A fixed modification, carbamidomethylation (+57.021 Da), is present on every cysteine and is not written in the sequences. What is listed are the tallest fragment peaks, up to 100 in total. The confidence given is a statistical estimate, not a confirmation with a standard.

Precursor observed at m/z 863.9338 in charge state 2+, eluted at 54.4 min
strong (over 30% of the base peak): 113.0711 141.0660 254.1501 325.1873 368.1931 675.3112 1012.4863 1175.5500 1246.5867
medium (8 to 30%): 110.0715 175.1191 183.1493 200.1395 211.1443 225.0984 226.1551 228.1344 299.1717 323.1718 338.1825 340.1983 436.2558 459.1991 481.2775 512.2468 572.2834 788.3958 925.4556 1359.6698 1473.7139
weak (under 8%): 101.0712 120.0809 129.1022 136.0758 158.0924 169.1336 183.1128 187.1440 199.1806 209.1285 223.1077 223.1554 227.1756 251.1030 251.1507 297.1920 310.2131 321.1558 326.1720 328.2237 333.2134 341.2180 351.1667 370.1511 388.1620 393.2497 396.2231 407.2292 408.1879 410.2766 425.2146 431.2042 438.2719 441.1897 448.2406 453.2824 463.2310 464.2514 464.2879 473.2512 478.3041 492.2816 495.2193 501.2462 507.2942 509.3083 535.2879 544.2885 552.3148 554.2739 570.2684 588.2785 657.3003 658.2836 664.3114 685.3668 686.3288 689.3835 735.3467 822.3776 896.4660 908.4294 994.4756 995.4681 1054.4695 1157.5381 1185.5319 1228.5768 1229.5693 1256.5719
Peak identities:
175.1191 y1 +R
338.1825 y2 +Y
425.2146 y3 +S
512.2468 y4 +S
675.3112 y5 +Y
788.3958 y6 +I
925.4556 y7 +H
463.2310 y7++
1012.4863 y8 +S
1175.5500 y9 +Y
588.2785 y9++
1246.5867 y10 +A
1359.6698 y11 +I
1473.7139 y12 +N
141.0660 b1 +[+43.0058]-P
254.1501 b2 +L
368.1931 b3 +N
481.2775 b4 +I
552.3148 b5 +A
158.0924 y1-NH3
321.1558 y2-NH3
408.1879 y3-NH3
495.2193 y4-NH3
657.3003 y5-H2O
658.2836 y5-NH3
908.4294 y7-NH3
994.4756 y8-H2O
995.4681 y8-NH3
1157.5381 y9-H2O
1228.5768 y10-H2O
1229.5693 y10-NH3
351.1667 b3-NH3
464.2514 b4-NH3
535.2879 b5-NH3
113.0711 a1
226.1551 a2
340.1983 a3
453.2824 a4
200.1395 LN-CO internal
223.1077 YS-CO internal
223.1554 HI-CO internal
225.0984 SH internal
228.1344 LN internal
251.1030 YS internal
251.1507 HI internal
299.1717 NIA internal
341.2180 LNI internal
370.1511 YSH-H2O internal
388.1620 YSH internal
459.1991 AYSH internal
501.2462 YSHI internal
110.0715 imm H
136.0758 imm Y
Interpretation: [+43.0058]-PLNIAYSHIYSSYR
Estimated confidence: 99%
Theoretical neutral mass: 1725.8475 Da
Precursor error: +3.2 ppm
Matched intensity: 80%
Bond coverage: 13 of 13
Order not shown by the fragments: none

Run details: The sample was prepared from Homo sapiens. Recorded for this sample: clinical group: histologically normal; time: adult; material: CD4+ T cells; extract: basic reversed-phase peptide fractionation; method: basic reversed-phase fractionation, LTQ Orbitrap Velos; fraction: 02. Enzymatic digestion was performed using trypsin. Ions fragmented via HCD.